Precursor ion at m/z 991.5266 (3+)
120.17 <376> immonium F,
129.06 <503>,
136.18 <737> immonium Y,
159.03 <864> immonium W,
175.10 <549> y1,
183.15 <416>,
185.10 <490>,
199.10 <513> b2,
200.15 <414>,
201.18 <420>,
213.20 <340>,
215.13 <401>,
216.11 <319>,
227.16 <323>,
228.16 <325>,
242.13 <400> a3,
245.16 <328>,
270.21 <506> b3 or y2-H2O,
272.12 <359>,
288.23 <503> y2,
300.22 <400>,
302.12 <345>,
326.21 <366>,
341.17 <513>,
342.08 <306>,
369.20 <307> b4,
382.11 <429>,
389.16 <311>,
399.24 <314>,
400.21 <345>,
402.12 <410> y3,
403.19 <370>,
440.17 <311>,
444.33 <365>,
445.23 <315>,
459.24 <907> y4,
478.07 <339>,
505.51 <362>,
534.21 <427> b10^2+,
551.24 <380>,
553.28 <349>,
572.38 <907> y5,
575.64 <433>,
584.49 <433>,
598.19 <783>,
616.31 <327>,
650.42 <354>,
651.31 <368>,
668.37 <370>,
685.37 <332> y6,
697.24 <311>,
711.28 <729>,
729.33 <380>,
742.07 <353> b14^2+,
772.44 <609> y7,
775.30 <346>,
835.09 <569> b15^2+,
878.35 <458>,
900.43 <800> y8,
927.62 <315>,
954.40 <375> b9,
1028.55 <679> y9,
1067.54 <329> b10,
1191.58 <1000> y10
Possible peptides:
- TPAVFSDHVLTVSQWIYQQSILGNLR (99%)
Molecular formula: C136H210N36O39 | Calculated monoisotopic mass: 2971.5556 Da | Share of listed intensity explained: 43% | Backbone bonds with an ion: 16 of 25 | Protein's organism: Salmonella phage | Order not fixed by the main ion series: T1-P2, A3-V4, F5-V9, T11-Q14

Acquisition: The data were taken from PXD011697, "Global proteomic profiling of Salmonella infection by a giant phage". The analysed material came from Salmonella phage SPN3US. Recorded for this sample: material: cells; medium: M9CA medium with glucose. Digested with trypsin. The instrument in this experiment was Orbitrap Fusion Lumos. MS2 resolution: low (0.5 m/z tolerance).